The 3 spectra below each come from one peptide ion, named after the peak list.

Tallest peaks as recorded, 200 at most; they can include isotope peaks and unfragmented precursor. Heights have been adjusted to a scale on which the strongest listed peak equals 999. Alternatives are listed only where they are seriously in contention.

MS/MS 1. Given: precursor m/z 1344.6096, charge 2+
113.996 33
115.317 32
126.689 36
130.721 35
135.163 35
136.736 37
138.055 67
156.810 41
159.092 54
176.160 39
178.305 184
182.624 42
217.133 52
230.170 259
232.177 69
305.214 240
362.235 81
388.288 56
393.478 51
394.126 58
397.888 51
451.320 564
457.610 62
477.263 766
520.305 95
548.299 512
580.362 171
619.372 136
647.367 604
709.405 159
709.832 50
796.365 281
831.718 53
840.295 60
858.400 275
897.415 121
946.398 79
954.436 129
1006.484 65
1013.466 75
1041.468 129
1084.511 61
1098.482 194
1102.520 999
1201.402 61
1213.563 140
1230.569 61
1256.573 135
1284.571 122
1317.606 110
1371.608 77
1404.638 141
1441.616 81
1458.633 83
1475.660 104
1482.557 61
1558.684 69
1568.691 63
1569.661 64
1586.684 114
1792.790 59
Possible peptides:
1. [+304.2071]-GDAVC[+45.9877]TGSGWSSQPFC[+45.9877]EEK[+304.2071]: fairly confident
Assigned peaks: y6 at 1102.520, b2 at 477.263, b4 at 647.367, y1 at 451.320, b3 at 548.299, b5 at 796.365, y4 at 858.400, intact tag at 305.214, b9 at 1098.482, y2 at 580.362, y3 at 709.405, y9 at 1404.638, y7-NH3 at 1213.563, a4 at 619.372, a10 at 1256.573, b7 at 954.436, b8 at 1041.468, b10 at 1284.571, b6 at 897.415, b13 at 1586.684, y8 at 1317.606, a3 at 520.305, b12 at 1458.633, b1 at 362.235, b11 at 1371.608, a8 at 1013.466, a13 at 1558.684, b13-NH3 at 1569.661, b13-H2O at 1568.691, y7 at 1230.569, y6-H2O at 1084.511, internal-PFC[+45.9877] at 394.126, W immonium at 159.092, reporter at 135.163

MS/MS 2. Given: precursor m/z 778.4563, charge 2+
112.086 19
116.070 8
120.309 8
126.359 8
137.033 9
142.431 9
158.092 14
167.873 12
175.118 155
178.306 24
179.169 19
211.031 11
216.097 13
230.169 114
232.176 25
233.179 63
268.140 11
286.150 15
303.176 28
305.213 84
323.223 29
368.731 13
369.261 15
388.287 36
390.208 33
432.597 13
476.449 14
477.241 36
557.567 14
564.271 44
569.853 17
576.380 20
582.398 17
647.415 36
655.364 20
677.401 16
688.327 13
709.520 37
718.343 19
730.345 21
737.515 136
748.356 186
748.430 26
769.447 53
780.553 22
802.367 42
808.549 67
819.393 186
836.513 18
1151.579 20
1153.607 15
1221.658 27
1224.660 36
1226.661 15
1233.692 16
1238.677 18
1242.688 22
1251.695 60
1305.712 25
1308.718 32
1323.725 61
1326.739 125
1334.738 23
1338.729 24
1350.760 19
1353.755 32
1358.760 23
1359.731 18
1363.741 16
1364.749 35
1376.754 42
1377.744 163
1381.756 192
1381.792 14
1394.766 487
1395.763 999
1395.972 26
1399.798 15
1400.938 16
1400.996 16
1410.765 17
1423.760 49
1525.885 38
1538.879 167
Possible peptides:
1. [+304.2071]-K[+304.2071]APSSSSQR: confident
Assigned peaks: y8 at 819.393, y7 at 748.356, y1 at 175.118, b1 at 737.515, intact tag at 305.213, b2 at 808.549, parent-H2O^2 at 769.447, y5 at 564.271, y8-NH3 at 802.367, a1 at 709.520, y4 at 477.241, y3 at 390.208, y2 at 303.176, a2 at 780.553, y7-H2O at 730.345, R-NH3 immonium at 112.086, y2-NH3 at 286.150, b8 at 1381.792, y1-NH3 at 158.092

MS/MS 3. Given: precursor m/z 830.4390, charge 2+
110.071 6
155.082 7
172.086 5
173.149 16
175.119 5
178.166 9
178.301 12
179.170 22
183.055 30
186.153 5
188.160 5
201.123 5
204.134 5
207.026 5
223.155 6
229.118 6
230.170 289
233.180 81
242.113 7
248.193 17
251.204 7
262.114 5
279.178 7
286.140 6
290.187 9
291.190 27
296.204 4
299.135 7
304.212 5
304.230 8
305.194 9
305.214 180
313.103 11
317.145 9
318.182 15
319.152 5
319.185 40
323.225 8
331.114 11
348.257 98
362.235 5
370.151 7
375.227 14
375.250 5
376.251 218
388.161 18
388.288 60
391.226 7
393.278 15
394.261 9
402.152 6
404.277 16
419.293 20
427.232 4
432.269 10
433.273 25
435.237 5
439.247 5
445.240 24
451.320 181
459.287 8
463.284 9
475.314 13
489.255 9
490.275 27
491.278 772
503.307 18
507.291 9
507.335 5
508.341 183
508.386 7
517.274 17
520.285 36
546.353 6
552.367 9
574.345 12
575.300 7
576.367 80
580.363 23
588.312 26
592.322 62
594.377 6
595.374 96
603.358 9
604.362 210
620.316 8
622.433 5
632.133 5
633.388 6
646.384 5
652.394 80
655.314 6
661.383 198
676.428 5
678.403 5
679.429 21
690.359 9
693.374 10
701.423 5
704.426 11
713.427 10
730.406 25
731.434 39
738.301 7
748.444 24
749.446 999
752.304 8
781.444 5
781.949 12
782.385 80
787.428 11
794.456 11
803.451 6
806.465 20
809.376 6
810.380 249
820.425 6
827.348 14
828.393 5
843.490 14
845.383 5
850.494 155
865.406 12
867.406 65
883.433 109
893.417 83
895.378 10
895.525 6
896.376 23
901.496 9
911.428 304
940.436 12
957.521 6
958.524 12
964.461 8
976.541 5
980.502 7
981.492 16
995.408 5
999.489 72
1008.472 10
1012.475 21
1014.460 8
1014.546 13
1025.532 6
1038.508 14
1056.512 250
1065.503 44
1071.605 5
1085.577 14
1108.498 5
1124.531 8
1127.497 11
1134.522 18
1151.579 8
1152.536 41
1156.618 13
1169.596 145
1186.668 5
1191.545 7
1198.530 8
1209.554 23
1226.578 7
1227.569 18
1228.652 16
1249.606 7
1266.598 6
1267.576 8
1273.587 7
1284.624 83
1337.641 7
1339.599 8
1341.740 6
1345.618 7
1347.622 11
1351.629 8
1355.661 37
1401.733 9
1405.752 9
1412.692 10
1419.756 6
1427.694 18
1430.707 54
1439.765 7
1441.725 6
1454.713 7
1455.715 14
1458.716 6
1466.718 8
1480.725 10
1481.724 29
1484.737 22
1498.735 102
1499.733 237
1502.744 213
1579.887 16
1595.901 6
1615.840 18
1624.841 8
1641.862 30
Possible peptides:
1. [+304.2071]-ADIGC[+45.9877]TPGSGK[+304.2071]: fairly confident
Assigned peaks: y5 at 749.446, b2 at 491.278, b6 at 911.428, y8 at 1056.512, b5 at 810.380, b1 at 376.251, b3 at 604.362, b4 at 661.383, y2 at 508.341, y1 at 451.320, intact tag at 305.214, y6 at 850.494, y9 at 1169.596, a6 at 883.433, a1 at 348.257, y3 at 595.374, y10 at 1284.624, b6-H2O at 893.417, a3 at 576.367, a5 at 782.385, y4 at 652.394, y7 at 999.489, b8 at 1065.503, b9 at 1152.536, y5-H2O at 731.434, b10 at 1209.554, b9-H2O at 1134.522, y5^2 at 375.227, y8-H2O at 1038.508, b7 at 1008.472, a2 at 463.284, a9 at 1124.531, y9-H2O at 1151.579, internal-PG at 155.082, internal-PGSG at 299.135, b10-H2O at 1191.545, internal-PGS at 242.113, internal-DIG at 286.140, a4 at 633.388, internal-DI at 229.118, internal-DI-CO at 201.123, internal-GC[+45.9877] at 207.026

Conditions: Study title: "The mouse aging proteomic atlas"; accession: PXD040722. The sample was taken from Mus musculus. Recorded for this sample: strain: C57BL/6J; genotype: wild type; mixed in run: ages 6, 15, 24 and 30 months. Digested with trypsin. Instrument = Orbitrap Fusion Lumos.